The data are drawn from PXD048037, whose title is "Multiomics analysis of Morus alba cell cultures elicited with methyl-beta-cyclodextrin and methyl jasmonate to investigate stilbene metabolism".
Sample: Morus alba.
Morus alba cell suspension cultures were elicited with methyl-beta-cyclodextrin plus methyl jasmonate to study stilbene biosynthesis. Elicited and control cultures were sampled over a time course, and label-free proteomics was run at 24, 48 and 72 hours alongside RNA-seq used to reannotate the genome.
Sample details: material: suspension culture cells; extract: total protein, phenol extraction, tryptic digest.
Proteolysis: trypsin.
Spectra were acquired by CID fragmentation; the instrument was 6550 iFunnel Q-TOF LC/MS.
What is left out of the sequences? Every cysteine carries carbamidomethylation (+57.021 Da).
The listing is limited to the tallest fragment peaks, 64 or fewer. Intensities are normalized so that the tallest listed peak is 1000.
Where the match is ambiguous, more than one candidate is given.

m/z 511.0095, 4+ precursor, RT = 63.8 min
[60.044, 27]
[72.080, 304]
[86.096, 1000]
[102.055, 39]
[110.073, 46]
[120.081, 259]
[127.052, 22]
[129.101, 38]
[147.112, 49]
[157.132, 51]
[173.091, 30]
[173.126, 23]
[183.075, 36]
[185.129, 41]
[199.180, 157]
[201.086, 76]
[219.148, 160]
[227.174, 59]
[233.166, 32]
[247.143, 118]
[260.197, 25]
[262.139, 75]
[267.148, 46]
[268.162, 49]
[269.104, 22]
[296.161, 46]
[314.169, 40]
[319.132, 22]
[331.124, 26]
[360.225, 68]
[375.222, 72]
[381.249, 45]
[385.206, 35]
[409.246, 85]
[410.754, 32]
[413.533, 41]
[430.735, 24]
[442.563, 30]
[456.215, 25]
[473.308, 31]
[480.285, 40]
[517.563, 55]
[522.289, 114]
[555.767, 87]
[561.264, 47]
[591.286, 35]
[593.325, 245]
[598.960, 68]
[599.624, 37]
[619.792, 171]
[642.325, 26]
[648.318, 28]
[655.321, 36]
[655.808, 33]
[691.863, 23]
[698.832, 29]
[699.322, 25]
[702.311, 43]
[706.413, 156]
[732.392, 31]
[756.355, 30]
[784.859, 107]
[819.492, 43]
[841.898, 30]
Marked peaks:
- 60.04: immonium S
- 72.08: immonium V
- 86.10: immonium L/I
- 110.07: immonium H
- 120.08: immonium F
- 157.13: int IA-CO
- 185.13: int IA
- 199.18: int LL-CO
- 219.15: a2
- 227.17: int LL
- 247.14: b2
- 269.10: int HM
- 331.12: int GDSA
- 360.23: b3
- 413.53: y11+++
- 473.31: b4
- 555.77: y9++
- 561.26: y16+++
- 591.29: y10++
- 598.96: y17+++
- 619.79: y11++
- 655.32: y12++
- 698.83: y13++
- 702.31: y5
- 732.39: b7
- 756.36: y14++
- 784.86: y15++
Peptide candidates: {"VFLLGDSAGASIAHHMVCR": 0.99}
Mods: only the fixed ones
Elemental formula: C88H141N27O25S2
Precursor error: +2.7 ppm
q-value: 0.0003
Precursor neutral mass: 2040.009 Da